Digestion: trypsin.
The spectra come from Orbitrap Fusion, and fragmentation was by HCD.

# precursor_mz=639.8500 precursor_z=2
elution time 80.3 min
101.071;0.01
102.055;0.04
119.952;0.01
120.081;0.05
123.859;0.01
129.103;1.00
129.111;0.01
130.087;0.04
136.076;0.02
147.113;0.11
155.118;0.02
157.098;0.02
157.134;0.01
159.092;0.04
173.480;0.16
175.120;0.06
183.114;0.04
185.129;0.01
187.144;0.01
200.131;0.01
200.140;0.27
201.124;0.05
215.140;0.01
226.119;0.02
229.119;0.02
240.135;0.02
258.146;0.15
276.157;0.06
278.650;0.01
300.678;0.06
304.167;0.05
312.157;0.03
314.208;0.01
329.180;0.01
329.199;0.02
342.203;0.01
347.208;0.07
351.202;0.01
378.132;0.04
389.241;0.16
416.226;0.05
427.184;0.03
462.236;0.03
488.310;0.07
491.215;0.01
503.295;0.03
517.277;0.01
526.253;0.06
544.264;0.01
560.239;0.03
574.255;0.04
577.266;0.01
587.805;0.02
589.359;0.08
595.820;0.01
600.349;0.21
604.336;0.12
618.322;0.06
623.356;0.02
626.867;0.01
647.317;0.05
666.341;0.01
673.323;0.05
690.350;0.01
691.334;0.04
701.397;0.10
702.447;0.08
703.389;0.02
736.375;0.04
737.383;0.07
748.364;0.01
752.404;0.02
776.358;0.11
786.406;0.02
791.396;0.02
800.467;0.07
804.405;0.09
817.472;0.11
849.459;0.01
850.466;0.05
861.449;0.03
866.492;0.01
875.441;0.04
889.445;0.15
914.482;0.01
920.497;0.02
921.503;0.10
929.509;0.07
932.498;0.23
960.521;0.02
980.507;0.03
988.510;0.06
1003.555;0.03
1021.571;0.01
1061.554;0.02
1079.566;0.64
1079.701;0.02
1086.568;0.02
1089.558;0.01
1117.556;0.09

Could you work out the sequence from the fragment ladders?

A neutral mass of 1277.685 Da follows from the precursor at m/z 639.8500 with charge 2+.

y ions read from the C-terminal end; the starting point is water plus a proton (19.018):
y1 147.113: +128.095 = K
y2 276.157: +129.044 = E
y3 389.241: +113.084 = L/I
y4 488.310: +99.069 = V
y5 589.359: +101.049 = T
y6 702.447: +113.088 = L/I
y7 817.472: +115.025 = D
y8 932.498: +115.026 = D
y9 1079.566: +147.068 = F
Mass difference, last y ion to MH+: 199.13 = possibly A + K (order not shown)

Reading the b ions from the N-terminus, with a proton (1.007) as the start:
b2 200.140: +199.133 = possibly A + K (order not shown)
b3 347.208: +147.068 = F
b4 462.236: +115.028 = D
b5 577.266: +115.030 = D
b6 690.350: +113.084 = L/I
b7 791.396: +101.046 = T
b9 1003.555: +212.159 = possibly L/I + V (order not shown)
Between the last b ion and the whole peptide (MH+ - H2O): 257.13 = possibly A + W, or E + K (order not shown)

Reading, N- to C-terminus: (199.133 Da)FDDLTVLEK (unresolved stretches are given as masses). Read L as L or I.

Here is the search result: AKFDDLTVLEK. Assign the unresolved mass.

The gap of 199.133 is AK, calculated 199.132.
The whole peptide comes to 1277.687 Da, against 1277.685 measured.

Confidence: confident, 99%
Explained peaks:
y_1 147.113
y_2 276.157
y_3 389.241
y_4 488.310
y_5 589.359
y_6 702.447
y_7 817.472
y_8 932.498
y_9 1079.566
y_10++ 604.336
b_2 200.140
b_3 347.208
b_4 462.236
b_5 577.266
b_6 690.350
b_7 791.396
b_9 1003.555
y_1-H2O 129.103
y_1-NH3 130.087
y_2-H2O 258.146
y_8-H2O 914.482
y_9-H2O 1061.554
y_10-NH3++ 595.820
b_2-NH3 183.114
b_3-H2O 329.199
b_5-NH3 560.239
b_6-NH3 673.323
int LT-CO 187.144
int TV 201.124
int LT 215.140
int DL 229.119
int LTV 314.208
int VLE 342.203
int FDD 378.132
int FDDL 491.215
imm. E 102.055
imm. F 120.081